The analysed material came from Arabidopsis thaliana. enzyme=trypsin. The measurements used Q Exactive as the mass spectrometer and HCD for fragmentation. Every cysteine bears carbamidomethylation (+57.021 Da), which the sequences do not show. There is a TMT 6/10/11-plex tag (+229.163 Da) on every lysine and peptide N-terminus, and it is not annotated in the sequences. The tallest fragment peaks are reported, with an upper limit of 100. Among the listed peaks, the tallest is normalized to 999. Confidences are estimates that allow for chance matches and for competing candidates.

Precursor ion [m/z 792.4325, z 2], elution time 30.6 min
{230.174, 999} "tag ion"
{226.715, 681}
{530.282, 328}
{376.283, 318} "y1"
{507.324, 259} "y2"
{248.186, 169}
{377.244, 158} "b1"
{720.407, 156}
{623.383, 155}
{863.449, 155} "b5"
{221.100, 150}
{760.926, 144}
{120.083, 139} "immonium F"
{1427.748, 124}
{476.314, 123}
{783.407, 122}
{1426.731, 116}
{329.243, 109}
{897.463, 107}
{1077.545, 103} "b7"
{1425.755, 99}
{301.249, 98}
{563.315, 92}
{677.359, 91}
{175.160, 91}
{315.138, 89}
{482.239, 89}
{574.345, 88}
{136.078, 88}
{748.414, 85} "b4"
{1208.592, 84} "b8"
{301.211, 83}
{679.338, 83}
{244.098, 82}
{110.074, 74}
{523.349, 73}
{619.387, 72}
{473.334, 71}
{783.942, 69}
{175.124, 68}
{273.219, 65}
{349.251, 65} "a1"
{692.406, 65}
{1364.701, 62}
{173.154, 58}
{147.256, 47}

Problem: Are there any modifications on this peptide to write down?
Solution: No, nothing to report.

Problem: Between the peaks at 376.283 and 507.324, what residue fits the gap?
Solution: Delta = 131.041; match: methionine (M) (residue mass 131.040).

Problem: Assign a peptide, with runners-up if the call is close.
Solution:
1) FLEEDVDMK (0.99)

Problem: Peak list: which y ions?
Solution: y1 and y2.

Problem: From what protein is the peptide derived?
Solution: Cytochrome P450 98A3 (CYP98A3, O22203), residues 414 to 422.

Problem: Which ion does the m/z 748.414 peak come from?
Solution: Assignment for m/z 748.414: b4, i.e. the first 4 residues (FLEE), charge 1+.

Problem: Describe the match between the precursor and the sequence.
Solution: The mass error is +11.7 ppm, as the calculated m/z is 792.4232.